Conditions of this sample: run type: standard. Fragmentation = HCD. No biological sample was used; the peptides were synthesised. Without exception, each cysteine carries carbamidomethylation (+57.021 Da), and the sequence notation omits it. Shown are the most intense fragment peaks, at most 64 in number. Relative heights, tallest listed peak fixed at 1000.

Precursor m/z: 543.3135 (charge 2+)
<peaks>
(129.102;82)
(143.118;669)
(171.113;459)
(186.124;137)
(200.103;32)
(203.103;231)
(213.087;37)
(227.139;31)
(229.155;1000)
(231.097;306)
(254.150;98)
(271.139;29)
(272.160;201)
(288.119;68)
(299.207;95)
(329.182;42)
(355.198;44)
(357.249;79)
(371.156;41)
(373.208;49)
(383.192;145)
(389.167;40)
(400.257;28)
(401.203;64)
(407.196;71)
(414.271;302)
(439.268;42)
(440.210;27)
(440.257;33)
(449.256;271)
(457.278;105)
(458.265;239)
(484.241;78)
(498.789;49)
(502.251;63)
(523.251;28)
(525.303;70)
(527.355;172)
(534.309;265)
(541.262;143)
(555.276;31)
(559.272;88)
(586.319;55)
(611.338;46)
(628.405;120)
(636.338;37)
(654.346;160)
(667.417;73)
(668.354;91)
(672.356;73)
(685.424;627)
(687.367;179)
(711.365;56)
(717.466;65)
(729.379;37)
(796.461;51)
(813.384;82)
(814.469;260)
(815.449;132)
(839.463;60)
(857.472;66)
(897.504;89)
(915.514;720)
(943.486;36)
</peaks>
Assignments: y2 229.155, y3 357.249, y4 414.271, y5 527.355, y6 628.405, y7 685.424, y8 814.469, y9 915.514, y9(2+) 458.265, b2 171.113, b3 272.160, b4 401.203, b6 559.272, b7 672.356, b8 729.379, b9 857.472, y7-18 667.417, y8-18 796.461, y9-18 897.504, y9-18(2+) 449.256, y10-18(2+) 498.789, b3-18 254.150, b4-18 383.192, b5-18 440.210, b6-18 541.262, b7-18 654.346, b8-18 711.365, b9-18 839.463, a2 143.118, a4 373.208, p-18(2+) 534.309, int(GK) 186.124, int(TE-28) 203.103, int(TE-18) 213.087, int(TE) 231.097, int(TEG) 288.119, int(LGK) 299.207, int(GTLG) 329.182, int(TEGT) 389.167, int(TLGK) 400.257
Assignment: AVTEGTLGKPL
Estimated confidence: 0.99
PTMs: none | Molecular formula: C48H84N12O16 | Calculated mass: 1084.6128 Da | Precursor error: -0.3 ppm | Bonds covered: 8 of 10 | Observed mass: 1084.612 Da